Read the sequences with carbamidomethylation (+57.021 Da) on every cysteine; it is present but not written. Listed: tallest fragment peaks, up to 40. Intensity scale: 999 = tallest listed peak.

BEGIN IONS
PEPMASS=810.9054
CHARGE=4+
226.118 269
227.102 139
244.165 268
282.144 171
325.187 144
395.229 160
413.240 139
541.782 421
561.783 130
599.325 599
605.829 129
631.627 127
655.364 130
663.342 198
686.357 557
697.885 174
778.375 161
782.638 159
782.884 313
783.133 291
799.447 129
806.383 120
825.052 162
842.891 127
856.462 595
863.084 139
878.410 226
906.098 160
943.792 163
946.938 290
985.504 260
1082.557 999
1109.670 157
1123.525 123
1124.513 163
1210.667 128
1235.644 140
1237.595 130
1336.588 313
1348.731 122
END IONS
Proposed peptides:
1. LPTTLELGHCIIHAEN[Deamidated]DDKPEGLSPNVNR (95%)
Chemical formula: C138H222N40O48S
Calculated monoisotopic mass: 3239.5881 Da
Matched intensity: 64%
Backbone bonds with an ion: 17 of 28
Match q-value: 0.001
Precursor neutral mass: 3239.592 Da
Order not shown by the fragments: L1-T4, L5-E6, G8-C10, N16-D17, P25-R29
Peaks accounted for:
227.102 internal PE
395.229 b4-H2O+
413.240 b4+
541.782 y10++
561.783 b10++
599.325 y5+
605.829 y11++
631.627 y17+++
655.364 b6+
663.342 y12++
686.357 y6+
778.375 y14++
799.447 y7+
825.052 y22+++
842.891 y15++
856.462 y8+
878.410 y16++
946.938 y17++
985.504 y9+
1082.557 y10+
1235.644 b11+
1348.731 b12+

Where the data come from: Enzyme: trypsin.